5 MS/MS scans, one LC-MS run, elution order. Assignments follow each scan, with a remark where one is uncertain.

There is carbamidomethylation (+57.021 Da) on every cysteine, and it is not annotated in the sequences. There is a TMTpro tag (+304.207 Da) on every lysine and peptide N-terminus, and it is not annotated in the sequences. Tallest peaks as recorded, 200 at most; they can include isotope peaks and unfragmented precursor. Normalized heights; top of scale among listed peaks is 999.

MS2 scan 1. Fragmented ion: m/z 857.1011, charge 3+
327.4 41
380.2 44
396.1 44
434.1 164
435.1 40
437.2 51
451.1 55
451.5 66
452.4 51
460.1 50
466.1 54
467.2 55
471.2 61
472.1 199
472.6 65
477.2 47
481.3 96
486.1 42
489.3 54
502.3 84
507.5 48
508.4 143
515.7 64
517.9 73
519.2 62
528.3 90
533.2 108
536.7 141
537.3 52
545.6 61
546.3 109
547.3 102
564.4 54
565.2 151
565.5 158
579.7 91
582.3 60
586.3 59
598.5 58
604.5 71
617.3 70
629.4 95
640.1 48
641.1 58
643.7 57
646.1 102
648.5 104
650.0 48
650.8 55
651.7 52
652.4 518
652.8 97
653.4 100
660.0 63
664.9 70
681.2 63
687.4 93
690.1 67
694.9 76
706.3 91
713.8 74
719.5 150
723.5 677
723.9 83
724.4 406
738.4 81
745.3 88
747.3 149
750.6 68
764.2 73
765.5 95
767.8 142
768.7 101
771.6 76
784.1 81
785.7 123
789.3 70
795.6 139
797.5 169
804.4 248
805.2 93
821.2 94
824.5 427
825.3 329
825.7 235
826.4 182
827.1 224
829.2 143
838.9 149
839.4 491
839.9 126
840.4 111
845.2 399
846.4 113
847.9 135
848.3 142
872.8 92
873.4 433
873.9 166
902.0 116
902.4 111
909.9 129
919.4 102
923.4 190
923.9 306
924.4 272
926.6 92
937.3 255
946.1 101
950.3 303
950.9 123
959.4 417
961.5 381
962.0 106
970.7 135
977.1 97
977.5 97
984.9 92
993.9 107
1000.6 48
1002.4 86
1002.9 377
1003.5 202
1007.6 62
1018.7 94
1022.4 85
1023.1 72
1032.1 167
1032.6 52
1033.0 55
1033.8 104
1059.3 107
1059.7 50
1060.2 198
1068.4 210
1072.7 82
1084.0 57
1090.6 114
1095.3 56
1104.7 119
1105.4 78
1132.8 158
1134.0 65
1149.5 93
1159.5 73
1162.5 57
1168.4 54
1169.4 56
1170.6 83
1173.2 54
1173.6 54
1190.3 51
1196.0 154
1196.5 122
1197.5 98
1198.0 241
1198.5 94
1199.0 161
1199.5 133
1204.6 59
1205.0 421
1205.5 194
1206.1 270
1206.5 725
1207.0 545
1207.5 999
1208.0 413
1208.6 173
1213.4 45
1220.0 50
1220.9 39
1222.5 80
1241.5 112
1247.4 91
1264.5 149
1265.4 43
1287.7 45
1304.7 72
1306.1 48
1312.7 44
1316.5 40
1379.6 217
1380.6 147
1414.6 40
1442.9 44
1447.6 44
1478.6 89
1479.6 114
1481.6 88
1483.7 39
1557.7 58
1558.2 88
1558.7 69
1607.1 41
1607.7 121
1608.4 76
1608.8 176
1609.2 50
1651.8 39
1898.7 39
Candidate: EITAEAGGACDVEHTASGGK at M+1
Certainty: confident, 99%
Modifications: only the fixed ones
Chemical formula: C94[13C]14H176N26[15N]4O39S
Calculated mass: 2567.2783 Da
Matched intensity: 22%
Peak identities:
| m/z | ion |
|---|---|
| 508.4 | y(2) |
| 519.2 | a(2) |
| 565.5 | y(3) |
| 648.5 | b(3) |
| 652.4 | y(4) |
| 652.8 | y(10)^2 |
| 719.5 | b(4) |
| 723.5 | y(5) |
| 804.4 | b(13)^2 |
| 824.5 | y(6) |
| 825.7 | y(14)^2 |
| 848.3 | b(5) |
| 919.4 | b(6) |
| 923.9 | b(15)^2 |
| 959.4 | b(16)^2 |
| 961.5 | y(7) |
| 1002.9 | b(17)^2 |
| 1068.4 | y(19)^2 |
| 1090.6 | y(8) |
| 1104.7 | b(9) |
| 1264.5 | b(10) |
| 1265.4 | b(10)+i |
| 1304.7 | y(10) |
| 1379.6 | b(11) |
| 1380.6 | b(11)+i |
| 1478.6 | b(12) |
| 1607.7 | b(13) |

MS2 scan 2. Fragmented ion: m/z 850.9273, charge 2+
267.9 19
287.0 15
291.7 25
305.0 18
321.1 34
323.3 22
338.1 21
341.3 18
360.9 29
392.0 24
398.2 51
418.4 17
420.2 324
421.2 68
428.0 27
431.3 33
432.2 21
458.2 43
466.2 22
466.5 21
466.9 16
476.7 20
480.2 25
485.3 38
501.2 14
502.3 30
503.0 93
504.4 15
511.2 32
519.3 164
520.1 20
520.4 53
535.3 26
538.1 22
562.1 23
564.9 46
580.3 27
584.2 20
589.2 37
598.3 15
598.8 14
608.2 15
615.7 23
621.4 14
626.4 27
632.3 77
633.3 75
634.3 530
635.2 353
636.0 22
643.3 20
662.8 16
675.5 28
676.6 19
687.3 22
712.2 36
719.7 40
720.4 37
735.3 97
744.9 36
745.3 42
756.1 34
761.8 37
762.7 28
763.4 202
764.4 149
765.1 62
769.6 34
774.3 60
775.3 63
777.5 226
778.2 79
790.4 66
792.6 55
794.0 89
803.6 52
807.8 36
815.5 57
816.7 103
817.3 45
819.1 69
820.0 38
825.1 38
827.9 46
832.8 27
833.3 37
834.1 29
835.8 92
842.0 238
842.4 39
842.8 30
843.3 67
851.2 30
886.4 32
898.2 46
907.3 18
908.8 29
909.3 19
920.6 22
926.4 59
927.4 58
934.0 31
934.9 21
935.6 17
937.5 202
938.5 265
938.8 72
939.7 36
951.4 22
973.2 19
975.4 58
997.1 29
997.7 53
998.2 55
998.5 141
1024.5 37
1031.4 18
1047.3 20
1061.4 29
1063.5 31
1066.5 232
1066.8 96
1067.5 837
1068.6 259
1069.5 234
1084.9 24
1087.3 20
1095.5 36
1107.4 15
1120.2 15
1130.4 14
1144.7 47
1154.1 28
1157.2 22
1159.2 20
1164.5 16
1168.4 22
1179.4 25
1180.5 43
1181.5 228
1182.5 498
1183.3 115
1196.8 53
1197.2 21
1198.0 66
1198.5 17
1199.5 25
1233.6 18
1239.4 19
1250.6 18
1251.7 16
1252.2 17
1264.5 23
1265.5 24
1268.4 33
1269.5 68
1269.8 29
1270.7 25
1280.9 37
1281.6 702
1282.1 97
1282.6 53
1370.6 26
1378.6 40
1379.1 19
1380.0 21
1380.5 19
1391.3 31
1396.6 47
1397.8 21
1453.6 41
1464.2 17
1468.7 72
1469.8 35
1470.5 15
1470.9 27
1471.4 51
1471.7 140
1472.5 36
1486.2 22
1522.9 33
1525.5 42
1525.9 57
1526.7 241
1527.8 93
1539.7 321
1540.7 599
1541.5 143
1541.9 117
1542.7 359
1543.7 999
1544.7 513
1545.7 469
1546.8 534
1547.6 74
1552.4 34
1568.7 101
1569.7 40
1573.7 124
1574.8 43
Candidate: DVDEYAALSQER at M+1
Certainty: possible, 45%
Next best: DVDEYAALSQ(deam)ER [possible, 40%]
A deamidated peptide is hard to tell from a heavier isotope of the unmodified one.
Peak identities, assuming the first:
| m/z | ion |
|---|---|
| 420.2 | b(1) |
| 421.2 | b(1)+i |
| 432.2 | y(3) |
| 519.3 | b(2) or y(4) |
| 634.3 | b(3) |
| 735.3 | a(4) |
| 745.3 | b(4)-H2O |
| 763.4 | b(4) |
| 926.4 | b(5) |
| 937.5 | y(8) |
| 1066.5 | y(9) |
| 1181.5 | y(10) |
| 1396.6 | b(10) |
| 1397.8 | b(10)+i |

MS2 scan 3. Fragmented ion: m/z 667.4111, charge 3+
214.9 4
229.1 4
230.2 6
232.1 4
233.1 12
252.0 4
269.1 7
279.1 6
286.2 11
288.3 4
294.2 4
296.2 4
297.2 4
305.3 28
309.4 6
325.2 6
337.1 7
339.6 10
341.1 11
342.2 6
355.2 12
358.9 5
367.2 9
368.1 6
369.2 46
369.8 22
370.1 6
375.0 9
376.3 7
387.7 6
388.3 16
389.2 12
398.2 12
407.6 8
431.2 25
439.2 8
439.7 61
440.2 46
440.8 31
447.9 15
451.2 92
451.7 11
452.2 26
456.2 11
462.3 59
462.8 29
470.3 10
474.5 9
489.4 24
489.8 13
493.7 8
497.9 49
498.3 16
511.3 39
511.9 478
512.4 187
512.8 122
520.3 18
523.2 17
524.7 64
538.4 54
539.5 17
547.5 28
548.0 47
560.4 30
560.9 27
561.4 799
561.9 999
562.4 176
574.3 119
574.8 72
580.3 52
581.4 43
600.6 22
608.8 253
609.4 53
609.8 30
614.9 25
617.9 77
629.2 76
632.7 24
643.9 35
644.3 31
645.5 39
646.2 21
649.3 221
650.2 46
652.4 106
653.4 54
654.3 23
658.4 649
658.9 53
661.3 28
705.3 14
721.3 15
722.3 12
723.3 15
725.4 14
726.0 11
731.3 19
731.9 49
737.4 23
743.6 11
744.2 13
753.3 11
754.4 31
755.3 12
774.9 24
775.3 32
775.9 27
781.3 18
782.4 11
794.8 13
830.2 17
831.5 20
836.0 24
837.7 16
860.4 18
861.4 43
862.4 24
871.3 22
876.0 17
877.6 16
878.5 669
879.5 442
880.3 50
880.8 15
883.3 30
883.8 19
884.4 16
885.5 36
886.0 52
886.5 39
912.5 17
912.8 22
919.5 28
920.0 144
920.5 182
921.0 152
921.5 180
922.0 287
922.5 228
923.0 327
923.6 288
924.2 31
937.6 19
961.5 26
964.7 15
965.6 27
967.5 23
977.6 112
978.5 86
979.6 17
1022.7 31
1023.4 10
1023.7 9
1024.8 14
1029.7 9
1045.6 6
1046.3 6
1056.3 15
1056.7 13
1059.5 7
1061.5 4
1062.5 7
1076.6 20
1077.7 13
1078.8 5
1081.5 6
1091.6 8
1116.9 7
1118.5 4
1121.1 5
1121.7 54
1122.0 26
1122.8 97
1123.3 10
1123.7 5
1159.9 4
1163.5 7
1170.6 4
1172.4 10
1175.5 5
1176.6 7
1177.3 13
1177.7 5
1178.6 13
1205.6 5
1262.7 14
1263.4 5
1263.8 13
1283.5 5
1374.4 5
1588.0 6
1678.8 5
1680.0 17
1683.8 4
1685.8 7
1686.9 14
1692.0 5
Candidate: KWVVPENSK at M+1
Certainty: confident, 99%
Modifications: only the fixed ones
Chemical formula: C74[13C]21H154N16[15N]6O23
Calculated mass: 1998.2084 Da
Matched intensity: 32%
Peak identities:
| m/z | ion |
|---|---|
| 439.7 | y(5)^2 |
| 451.2 | y(1) |
| 462.3 | b(2)^2 |
| 489.4 | y(6)^2 |
| 511.9 | b(3)^2 |
| 538.4 | y(2) |
| 539.5 | y(2)+i |
| 561.4 | b(4)^2 |
| 652.4 | y(3) |
| 653.4 | y(3)+i |
| 774.9 | b(8)^2 |
| 878.5 | y(5) |
| 879.5 | y(5)+i |
| 923.6 | b(2) |
| 977.6 | y(6) |
| 978.5 | y(6)+i |
| 1022.7 | b(3) |
| 1076.6 | y(7) |
| 1077.7 | y(7)+i |
| 1121.7 | b(4) |

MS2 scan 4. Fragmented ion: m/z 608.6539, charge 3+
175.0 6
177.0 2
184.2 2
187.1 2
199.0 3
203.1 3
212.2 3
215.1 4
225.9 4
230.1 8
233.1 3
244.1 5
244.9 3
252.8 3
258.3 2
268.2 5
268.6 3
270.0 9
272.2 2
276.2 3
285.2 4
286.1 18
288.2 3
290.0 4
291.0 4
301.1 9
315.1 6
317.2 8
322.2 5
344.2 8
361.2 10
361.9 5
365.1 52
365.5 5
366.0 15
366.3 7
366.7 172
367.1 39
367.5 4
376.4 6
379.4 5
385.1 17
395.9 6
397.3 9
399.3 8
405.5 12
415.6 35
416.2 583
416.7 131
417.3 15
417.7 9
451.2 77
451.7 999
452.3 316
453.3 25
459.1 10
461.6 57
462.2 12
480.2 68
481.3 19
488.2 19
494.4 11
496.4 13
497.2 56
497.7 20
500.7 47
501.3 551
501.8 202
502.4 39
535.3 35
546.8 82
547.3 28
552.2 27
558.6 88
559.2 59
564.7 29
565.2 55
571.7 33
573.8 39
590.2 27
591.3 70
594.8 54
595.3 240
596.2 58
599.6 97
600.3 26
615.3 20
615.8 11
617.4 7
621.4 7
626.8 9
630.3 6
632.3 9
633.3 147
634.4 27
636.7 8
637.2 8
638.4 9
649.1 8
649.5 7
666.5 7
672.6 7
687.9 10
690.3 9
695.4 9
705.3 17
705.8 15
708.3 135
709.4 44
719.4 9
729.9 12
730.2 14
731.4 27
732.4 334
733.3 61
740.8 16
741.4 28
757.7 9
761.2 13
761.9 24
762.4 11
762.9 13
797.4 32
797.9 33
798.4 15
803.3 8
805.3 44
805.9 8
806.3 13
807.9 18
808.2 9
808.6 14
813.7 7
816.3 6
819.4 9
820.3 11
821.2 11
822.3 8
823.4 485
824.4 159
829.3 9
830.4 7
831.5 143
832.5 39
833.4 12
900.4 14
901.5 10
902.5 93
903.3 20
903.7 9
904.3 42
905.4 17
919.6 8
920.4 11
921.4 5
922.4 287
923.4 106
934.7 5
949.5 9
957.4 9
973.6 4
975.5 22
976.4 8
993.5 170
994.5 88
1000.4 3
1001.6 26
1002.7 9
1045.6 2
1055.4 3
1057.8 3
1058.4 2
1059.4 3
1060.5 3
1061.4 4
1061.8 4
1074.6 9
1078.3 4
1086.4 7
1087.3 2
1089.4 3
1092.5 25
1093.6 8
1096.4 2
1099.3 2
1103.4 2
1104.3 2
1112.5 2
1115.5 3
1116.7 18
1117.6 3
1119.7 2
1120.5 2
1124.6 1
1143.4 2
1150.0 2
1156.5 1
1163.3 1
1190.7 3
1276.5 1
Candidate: GAAEVVAVDLDDW(kyn)R
Certainty: probable, 85%
Modifications: oxidation to kynurenine on W13
Chemical formula: C73[13C]7H127N19[15N]2O27
Calculated mass: 1822.9386 Da
Matched intensity: 62%
Peak identities:
| m/z | ion |
|---|---|
| 365.1 | y(2) |
| 366.7 | b(5)^2 |
| 416.7 | b(6)^2 |
| 451.7 | b(7)^2 |
| 461.6 | y(7)^2 |
| 480.2 | y(3) |
| 481.3 | y(3)+i |
| 497.2 | y(8)^2 |
| 501.3 | b(8)^2 |
| 546.8 | y(9)^2 |
| 558.6 | b(9)^2 |
| 595.3 | y(4) |
| 596.2 | y(4)+i |
| 633.3 | b(4) |
| 634.4 | b(4)+i |
| 708.3 | y(5) |
| 709.4 | y(5)+i |
| 732.4 | b(5) |
| 733.3 | b(5)+i |
| 805.3 | y(6)-H2O |
| 823.4 | y(6) |
| 824.4 | y(6)+i |
| 831.5 | b(6) |
| 832.5 | b(6)+i |
| 902.5 | b(7) |
| 903.3 | b(7)+i |
| 922.4 | y(7) |
| 923.4 | y(7)+i |
| 975.5 | y(8)-H2O |
| 976.4 | y(8)-H2O+i |
| 993.5 | y(8) |
| 994.5 | y(8)+i |
| 1001.6 | b(8) |
| 1002.7 | b(8)+i |
| 1092.5 | y(9) |
| 1093.6 | y(9)+i |

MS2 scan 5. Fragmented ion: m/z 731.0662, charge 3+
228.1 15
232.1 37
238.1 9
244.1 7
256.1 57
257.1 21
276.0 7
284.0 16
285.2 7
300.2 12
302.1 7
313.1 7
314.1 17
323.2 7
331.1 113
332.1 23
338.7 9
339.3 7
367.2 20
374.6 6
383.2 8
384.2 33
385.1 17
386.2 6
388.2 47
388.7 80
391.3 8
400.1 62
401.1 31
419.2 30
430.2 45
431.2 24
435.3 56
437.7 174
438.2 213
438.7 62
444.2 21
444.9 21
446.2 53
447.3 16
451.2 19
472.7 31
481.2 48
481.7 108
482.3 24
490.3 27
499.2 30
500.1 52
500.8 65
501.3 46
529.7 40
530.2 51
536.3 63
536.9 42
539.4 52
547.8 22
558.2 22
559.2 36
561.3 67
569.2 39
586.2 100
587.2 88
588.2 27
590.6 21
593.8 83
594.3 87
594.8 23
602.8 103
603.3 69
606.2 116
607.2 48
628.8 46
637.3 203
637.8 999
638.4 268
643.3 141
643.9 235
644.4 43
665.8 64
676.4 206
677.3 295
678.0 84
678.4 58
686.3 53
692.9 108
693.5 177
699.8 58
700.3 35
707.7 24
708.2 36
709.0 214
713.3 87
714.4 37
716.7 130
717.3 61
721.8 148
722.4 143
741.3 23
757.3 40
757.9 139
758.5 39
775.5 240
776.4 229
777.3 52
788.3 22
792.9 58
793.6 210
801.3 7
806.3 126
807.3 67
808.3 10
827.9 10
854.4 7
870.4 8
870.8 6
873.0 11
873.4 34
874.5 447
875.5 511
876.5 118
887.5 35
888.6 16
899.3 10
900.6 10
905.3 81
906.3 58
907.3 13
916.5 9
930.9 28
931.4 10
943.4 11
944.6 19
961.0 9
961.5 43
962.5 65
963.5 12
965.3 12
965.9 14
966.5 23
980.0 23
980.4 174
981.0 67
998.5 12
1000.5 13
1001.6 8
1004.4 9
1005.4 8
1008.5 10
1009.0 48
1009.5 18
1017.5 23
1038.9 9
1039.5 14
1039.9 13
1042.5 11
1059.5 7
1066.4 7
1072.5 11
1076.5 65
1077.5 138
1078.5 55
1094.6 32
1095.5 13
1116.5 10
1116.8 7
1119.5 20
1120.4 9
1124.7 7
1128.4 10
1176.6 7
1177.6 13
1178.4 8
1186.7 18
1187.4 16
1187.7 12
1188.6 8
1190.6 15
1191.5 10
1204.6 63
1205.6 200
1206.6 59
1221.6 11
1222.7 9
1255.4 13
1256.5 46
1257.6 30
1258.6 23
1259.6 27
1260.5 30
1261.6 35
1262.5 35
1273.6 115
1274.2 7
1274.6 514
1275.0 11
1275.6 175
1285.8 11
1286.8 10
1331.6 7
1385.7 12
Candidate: TALPTVLADVVEACDVGR at M+1
Certainty: probable, 90%
Modifications: only the fixed ones
Chemical formula: C88[13C]7H161N23[15N]2O31S
Calculated mass: 2189.1687 Da
Matched intensity: 14%
Peak identities:
| m/z | ion |
|---|---|
| 232.1 | y(2) |
| 331.1 | y(3) |
| 446.2 | y(4) |
| 447.3 | y(4)+i |
| 594.3 | b(9)^2 |
| 606.2 | y(5) |
| 607.2 | y(5)+i |
| 643.3 | b(10)^2 or y(12)-H2O^2 |
| 677.3 | y(6) |
| 692.9 | b(11)^2 or y(13)-H2O^2 |
| 757.9 | b(12)^2 |
| 806.3 | y(7) |
| 807.3 | y(7)+i |
| 887.5 | b(6) |
| 888.6 | b(6)+i |
| 905.3 | y(8) |
| 906.3 | y(8)+i |
| 980.4 | b(16)^2 |

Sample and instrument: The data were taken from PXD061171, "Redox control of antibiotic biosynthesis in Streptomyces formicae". The sample is from Streptomyces formicae. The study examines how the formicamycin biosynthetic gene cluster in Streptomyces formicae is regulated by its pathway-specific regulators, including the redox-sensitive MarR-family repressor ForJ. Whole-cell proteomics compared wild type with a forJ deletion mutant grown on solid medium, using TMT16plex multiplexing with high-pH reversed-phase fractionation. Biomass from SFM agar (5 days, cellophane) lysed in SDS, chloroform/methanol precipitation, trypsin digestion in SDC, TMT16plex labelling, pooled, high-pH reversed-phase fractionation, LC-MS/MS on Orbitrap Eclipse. Recorded for this sample: material: whole-cell biomass; medium: SFM agar; time: 5 days growth. Peptides were produced with trypsin as the protease. MS instrument: Orbitrap Eclipse | fragmentation: CID. The fragment scans are low resolution (about ±0.5 m/z).